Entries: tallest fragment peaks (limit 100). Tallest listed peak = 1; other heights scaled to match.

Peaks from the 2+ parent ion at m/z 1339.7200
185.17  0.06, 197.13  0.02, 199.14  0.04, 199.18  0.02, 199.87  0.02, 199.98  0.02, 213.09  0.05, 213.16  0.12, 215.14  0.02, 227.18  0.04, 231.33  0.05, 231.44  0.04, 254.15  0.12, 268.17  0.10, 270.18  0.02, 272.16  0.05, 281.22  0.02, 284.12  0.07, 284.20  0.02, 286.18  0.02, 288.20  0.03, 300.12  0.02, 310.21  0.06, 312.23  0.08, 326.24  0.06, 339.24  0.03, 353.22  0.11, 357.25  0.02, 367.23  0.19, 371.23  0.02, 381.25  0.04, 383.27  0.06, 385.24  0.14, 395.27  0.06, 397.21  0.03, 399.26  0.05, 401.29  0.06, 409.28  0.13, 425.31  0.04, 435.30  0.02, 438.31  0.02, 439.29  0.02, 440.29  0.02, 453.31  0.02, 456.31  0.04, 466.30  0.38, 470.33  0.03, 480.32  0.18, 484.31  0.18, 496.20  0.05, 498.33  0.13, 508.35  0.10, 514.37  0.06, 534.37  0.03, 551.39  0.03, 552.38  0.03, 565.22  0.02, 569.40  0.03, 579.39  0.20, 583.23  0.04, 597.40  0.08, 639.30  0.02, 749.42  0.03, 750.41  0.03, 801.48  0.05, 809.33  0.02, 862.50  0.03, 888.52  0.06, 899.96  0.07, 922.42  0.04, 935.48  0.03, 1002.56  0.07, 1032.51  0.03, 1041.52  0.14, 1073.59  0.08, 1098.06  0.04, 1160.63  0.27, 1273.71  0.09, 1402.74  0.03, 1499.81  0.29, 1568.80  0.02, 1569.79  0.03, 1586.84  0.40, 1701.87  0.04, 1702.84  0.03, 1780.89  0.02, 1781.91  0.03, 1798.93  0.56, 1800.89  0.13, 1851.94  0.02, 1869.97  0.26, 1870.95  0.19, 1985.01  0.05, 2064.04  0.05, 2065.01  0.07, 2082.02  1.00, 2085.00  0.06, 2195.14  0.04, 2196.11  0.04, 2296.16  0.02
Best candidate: IVVATLPDAPDSPEISANSGTEILLR
P(correct): 0.99
Other candidates: none found
Calculated mass: 2677.4174 Da
Error: +3.0 ppm
Bonds covered: 20 of 25
Stretches of unproven order: I1-V2, P7-D8, G20-E22, L25-R26
Assigned peaks: a2 = 185.17 | int(TL-H2O) = 197.13 | int(VV) = 199.14 | int(IL-CO) = 199.18 | int(PD) = 213.09 | b2 = 213.16 | int(TL) = 215.14 | int(IL) = 227.18 | int(VAT-H2O) = 254.15 | int(ATL-H2O) = 268.17 | int(VVA) = 270.18 | int(VAT) = 272.16 | int(PDA) = 284.12 | int(ATL) = 286.18 | y2 = 288.20 | int(PDS) = 300.12 | b3 = 312.23 | int(VVAT) = 371.23 | b4 = 383.27 | int(VATL) = 385.24 | int(LPDA) = 397.21 | y3 = 401.29 | a5 = 456.31 | b5-H2O = 466.30 | b5 = 484.31 | int(PDAPD) = 496.20 | y4 = 514.37 | a6 = 569.40 | b6-H2O = 579.39 | int(PDAPDS) = 583.23 | b6 = 597.40 | int(PDSPEI) = 639.30 | y14 2+ = 750.41 | y7 = 801.48 | b9-H2O = 862.50 | y8 = 888.52 | y17 2+ = 899.96 | y18 2+ = 935.48 | y9 = 1002.56 | y20-H2O 2+ = 1032.51 | y20 2+ = 1041.52 | y10 = 1073.59 | y21 2+ = 1098.06 | y11 = 1160.63 | y12 = 1273.71 | y13 = 1402.74 | y14 = 1499.81 | y15 = 1586.84 | y16 = 1701.87 | y17-NH3 = 1781.91 | y17 = 1798.93 | y18-H2O = 1851.94 | y18 = 1869.97 | y20-H2O = 2064.04 | y20-NH3 = 2065.01 | y20 = 2082.02 | y21 = 2195.14 | y22 = 2296.16

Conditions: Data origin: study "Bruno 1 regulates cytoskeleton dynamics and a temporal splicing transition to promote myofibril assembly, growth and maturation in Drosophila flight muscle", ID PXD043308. The sample analysed here came from Drosophila melanogaster. Recorded for this sample: material: flight muscle. Proteins were subjected to digestion with trypsin. Acquired on Q Exactive HF with HCD.